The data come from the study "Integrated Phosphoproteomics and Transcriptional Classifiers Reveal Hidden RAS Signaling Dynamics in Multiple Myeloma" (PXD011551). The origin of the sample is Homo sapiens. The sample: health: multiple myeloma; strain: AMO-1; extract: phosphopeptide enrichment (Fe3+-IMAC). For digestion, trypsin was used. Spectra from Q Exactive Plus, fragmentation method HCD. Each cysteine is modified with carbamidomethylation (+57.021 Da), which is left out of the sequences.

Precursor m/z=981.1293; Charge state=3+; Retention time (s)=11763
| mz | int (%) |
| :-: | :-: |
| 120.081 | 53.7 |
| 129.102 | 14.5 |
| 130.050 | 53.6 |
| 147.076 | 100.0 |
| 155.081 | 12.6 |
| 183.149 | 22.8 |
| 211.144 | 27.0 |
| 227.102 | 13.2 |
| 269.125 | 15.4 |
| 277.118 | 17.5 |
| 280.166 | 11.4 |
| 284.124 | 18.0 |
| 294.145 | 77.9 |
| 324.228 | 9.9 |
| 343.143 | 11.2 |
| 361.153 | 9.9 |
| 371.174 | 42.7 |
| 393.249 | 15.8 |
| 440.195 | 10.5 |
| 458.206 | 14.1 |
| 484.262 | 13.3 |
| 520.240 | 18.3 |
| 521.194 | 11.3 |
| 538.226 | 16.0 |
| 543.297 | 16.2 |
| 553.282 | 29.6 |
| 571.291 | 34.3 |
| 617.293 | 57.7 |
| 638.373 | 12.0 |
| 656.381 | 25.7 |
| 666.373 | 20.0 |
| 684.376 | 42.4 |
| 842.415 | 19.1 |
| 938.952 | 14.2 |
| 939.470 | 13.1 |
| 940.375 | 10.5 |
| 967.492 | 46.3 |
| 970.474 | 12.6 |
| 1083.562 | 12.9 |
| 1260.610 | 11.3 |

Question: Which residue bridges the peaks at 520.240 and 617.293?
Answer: Gap of 97.053 observed, consistent with residue mass 97.053 for proline (P).

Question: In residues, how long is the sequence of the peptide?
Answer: A total of 26 residues.

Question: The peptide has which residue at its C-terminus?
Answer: Glutamine, i.e. Q.

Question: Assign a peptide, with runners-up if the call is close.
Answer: LPLCSLPGEPGNGPDQQLQRS[+79.9663]PPEFQ, probability 99%

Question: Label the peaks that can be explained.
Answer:
147.076  y1
294.145  y2
520.240  y4
617.293  y5
211.144  b2
324.228  b3
484.262  b4
571.291  b5
684.376  b6
967.492  b9
130.050  y1-NH3
277.118  y2-NH3
842.415  y7-H3PO4
970.474  y8-H3PO4
1083.562  y9-H3PO4
938.952  y17-H3PO4 2+
553.282  b5-H2O
183.149  a2
543.297  a5
656.381  a6
155.081  internal-PG
227.102  internal-EP
269.125  internal-PGN
284.124  internal-PGE
343.143  internal-LCS-H2O
361.153  internal-LCS
371.174  internal-PLC
458.206  internal-PLCS
538.226  internal-PGNGPD
120.081  imm F

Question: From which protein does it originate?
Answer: Ataxin-7-like protein 3B (ATXN7L3B, Q96GX2), residues 72 to 97.